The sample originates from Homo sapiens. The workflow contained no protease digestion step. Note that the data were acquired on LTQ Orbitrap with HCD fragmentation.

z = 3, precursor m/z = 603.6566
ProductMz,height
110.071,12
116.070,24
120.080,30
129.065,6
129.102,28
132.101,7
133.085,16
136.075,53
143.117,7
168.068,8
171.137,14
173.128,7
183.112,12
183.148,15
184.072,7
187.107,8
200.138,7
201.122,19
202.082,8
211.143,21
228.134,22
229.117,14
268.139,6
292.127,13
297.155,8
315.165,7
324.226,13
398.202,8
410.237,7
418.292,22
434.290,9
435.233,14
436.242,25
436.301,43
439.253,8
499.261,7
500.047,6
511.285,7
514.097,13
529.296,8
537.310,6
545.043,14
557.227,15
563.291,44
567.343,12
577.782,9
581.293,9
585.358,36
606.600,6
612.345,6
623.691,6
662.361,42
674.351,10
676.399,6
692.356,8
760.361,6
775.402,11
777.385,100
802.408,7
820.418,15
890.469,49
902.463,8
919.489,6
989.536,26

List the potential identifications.
LNSLTYQVLDVQRYP (high, 99%)

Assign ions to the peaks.
116.070 [y(1)+]; 136.075 [Imm-Y]; 173.128 [internal-SL-CO]; 183.112 [internal-SL-H2O]; 184.072 [internal-NS-H2O]; 200.138 [a(2)+]; 201.122 [internal-SL]; 202.082 [internal-NS]; 228.134 [b(2)+]; 229.117 [internal-LD]; 292.127 [internal-YQ]; 297.155 [b(3)-H2O+]; 315.165 [b(3)+]; 410.237 [b(4)-H2O+]; 435.233 [y(3)+]; 499.261 [internal-DVQR]; 511.285 [b(5)-H2O+]; 529.296 [b(5)+]; 563.291 [y(4)+]; 662.361 [y(5)+]; 674.351 [b(6)-H2O+]; 692.356 [b(6)+]; 760.361 [y(6)-NH3+]; 777.385 [y(6)+]; 802.408 [b(7)-H2O+]; 820.418 [b(7)+]; 890.469 [y(7)+]; 902.463 [b(8)-NH3+]; 919.489 [b(8)+]; 989.536 [y(8)+]

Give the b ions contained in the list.
b2, b3, b5, b6, b7 and b8.

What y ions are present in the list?
y1, y3, y4, y5, y6, y7 and y8.

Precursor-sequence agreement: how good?
The calculated m/z is 603.6562, so the error is +0.6 ppm.